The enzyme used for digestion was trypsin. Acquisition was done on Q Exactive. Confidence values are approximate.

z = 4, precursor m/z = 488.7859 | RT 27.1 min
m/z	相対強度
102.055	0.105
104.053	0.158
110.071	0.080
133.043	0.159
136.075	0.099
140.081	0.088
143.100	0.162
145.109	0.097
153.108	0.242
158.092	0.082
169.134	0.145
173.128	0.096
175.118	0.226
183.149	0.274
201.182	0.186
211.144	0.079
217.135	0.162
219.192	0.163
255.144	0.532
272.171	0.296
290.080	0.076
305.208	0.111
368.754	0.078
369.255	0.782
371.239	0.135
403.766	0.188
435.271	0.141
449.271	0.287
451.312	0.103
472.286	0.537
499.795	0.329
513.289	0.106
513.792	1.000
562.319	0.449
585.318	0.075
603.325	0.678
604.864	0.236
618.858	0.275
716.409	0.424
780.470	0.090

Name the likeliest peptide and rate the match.
1) [iTRAQ8plex]-K[iTRAQ8plex]C[Carbamidomethyl]EPIIMTVPR	secure

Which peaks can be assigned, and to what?
m/z 102.06: Imm-E
m/z 104.05: Imm-M
m/z 133.04: Imm-C(cam)
m/z 158.09: y1-NH3
m/z 175.12: y1
m/z 183.15: internal PI-CO
m/z 211.14: internal PI
m/z 255.14: y2-NH3
m/z 272.17: y2
m/z 290.08: internal C[Carbamidomethyl]E
m/z 369.26: b1²⁺
m/z 371.24: y3
m/z 449.27: b2²⁺
m/z 472.29: y4
m/z 513.79: b3²⁺
m/z 562.32: b4²⁺
m/z 585.32: y5-H2O
m/z 603.33: y5
m/z 618.86: b5²⁺
m/z 716.41: y6

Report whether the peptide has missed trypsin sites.
1 in total, after K1.

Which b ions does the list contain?
b1, b2, b3, b4 and b5.

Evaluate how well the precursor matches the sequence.
The error is -3.2 ppm relative to the theoretical m/z of 488.7875.

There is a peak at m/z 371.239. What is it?
m/z 371.239 is labelled y3, which refers to the last 3 residues (VPR), charge 1+.